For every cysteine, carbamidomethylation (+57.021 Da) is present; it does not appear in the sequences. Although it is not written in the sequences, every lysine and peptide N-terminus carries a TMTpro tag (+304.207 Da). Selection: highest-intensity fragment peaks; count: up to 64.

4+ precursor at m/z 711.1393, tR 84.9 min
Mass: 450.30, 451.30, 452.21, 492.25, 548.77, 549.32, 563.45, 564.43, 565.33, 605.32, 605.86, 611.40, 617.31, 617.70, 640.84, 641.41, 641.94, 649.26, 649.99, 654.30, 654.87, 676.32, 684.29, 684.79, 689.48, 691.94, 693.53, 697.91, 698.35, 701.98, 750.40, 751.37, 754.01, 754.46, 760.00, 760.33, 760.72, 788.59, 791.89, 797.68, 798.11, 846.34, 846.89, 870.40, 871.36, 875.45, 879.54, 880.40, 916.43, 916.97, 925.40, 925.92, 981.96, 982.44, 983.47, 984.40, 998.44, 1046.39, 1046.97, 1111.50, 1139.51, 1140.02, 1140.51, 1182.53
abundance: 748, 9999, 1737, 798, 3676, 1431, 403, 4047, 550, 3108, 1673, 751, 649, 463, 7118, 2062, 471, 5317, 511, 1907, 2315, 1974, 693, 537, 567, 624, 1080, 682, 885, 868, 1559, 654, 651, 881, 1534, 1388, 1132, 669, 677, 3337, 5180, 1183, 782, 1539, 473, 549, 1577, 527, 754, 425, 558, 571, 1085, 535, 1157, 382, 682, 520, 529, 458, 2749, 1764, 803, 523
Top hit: GGGPSHDAILAQPWGTLEGEIK (confidence 0.99)
Modified residues: only the fixed ones; Elemental formula: C115[13C]14H203N29[15N]4O38; Calculated monoisotopic mass: 2840.5318 Da; Share of listed intensity explained: 46%; Protein match: Phosphoenolpyruvate carboxylase (ppc, A0A291Q9V6); Protein positions: 617-638; Species: Streptomyces formicae; Observed mass: 2840.528 Da; Residues the ladder does not order: G1-A8, Q12-W14, G15-T16
Peak assignments: y1 at 451.30, b11^2+ at 640.84, y2 at 564.43, b9^2+ at 548.77, b10^2+ at 605.32, b20^2+ at 1139.51, y1 M+1 at 452.21, y5 at 879.54, y4 at 750.40, b14^2+ at 846.34, b8 at 983.47, b17^2+ at 981.96, y3 at 693.53, b8^2+ at 492.25, y4 M+1 at 751.37, b16^2+ at 925.40, y2 M+1 at 565.33, y5 M+1 at 880.40, b8 M+1 at 984.40

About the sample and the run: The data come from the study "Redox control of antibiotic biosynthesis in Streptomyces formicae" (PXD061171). The sample derives from Streptomyces formicae. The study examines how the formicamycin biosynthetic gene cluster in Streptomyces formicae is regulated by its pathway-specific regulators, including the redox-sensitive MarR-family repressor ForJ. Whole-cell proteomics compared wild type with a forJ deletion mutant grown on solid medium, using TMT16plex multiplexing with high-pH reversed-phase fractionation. The sample: material: whole-cell biomass; medium: SFM agar; time: 5 days growth. Protease used: trypsin. The peptide ions were fragmented by CID; the mass spectrometer was Orbitrap Eclipse. Fragment m/z values are accurate only to about 0.5.